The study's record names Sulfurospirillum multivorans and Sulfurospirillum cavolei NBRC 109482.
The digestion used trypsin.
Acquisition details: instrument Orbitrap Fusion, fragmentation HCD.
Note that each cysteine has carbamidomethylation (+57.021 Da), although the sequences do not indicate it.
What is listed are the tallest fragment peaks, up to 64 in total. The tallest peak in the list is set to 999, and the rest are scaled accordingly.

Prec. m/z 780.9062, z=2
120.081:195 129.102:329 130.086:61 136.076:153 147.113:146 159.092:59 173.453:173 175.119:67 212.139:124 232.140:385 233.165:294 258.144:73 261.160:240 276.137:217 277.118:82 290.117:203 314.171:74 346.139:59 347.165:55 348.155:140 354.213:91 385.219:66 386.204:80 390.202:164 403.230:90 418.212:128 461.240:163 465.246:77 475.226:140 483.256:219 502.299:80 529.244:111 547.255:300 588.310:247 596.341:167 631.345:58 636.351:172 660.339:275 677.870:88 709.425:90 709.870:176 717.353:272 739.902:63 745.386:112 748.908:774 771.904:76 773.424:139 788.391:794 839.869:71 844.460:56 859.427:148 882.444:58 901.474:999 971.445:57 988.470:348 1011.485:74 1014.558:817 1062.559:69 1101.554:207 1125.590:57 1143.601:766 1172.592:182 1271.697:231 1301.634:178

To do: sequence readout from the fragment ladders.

With m/z 780.9062 and charge 2+, the precursor has a neutral mass of 1559.798 Da.

We read the y series from the C-terminus, starting from water plus a proton (19.018):
y1 175.119: +156.101 = R
y2 232.140: +57.021 = G
y3 347.165: +115.025 = D
y4 475.226: +128.061 = Q
y5 588.310: +113.084 = L/I
y6 717.353: +129.043 = E
y7 788.391: +71.038 = A
y8 901.474: +113.083 = L/I
y9 1014.558: +113.084 = L/I
y10 1143.601: +129.043 = E
y11 1271.697: +128.096 = K
MH+ exceeds the last y ion by 289.11, corresponding to unidentified residues

b ions, from the N-terminus, starting at a proton (1.007):
b? 290.117: +289.110 = unidentified residues
b? 418.212: +128.095 = K
b? 547.255: +129.043 = E
b? 660.339: +113.084 = L/I
b? 773.424: +113.085 = L/I
b? 844.460: +71.036 = A

Sequence with mass gaps: (289.110 Da)KELLAELQDGR. I and L are not distinguished.

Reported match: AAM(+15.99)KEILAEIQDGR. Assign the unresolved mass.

AAM(+15.99) weighs 289.110, for the gap of 289.110.
Whole peptide: calculated 1559.798 Da, measured 1559.798.

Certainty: firm, 99%
Ions assigned: y1 (175.119) | y2 (232.140) | y3 (347.165) | y4 (475.226) | y5 (588.310) | y6 (717.353) | y7 (788.391) | y8 (901.474) | y9 (1014.558) | y10 (1143.601) | y11 (1271.697) | y11++ (636.351) | y12++ (709.870) | y13++ (745.386) | b3 (290.117) | b4 (418.212) | b5 (547.255) | b6 (660.339) | b7 (773.424) | b8 (844.460) | y10-H2O (1125.590) | y12-CH4SO++ (677.870) | b4-CH4SO (354.213) | b5-CH4SO (483.256) | b5-H2O (529.244) | b6-CH4SO (596.341) | b7-CH4SO (709.425) | prec-CH4SO++ (748.908) | prec-H2O++ (771.904) | KE internal (258.144) | M(+15.99)K internal (276.137) | LAE internal (314.171)
Probable second peptide in the scan: IFEAIENNEVQQK/2 at m/z 781.40, with y1 (147.113) | b2 (261.160) | b3 (390.202) | y3 (403.230) | b4 (461.240) | y4 (502.299) | y5 (631.345) | y7 (859.427) | y8 (988.470) | y9 (1101.554) | y10 (1172.592) | y11 (1301.634)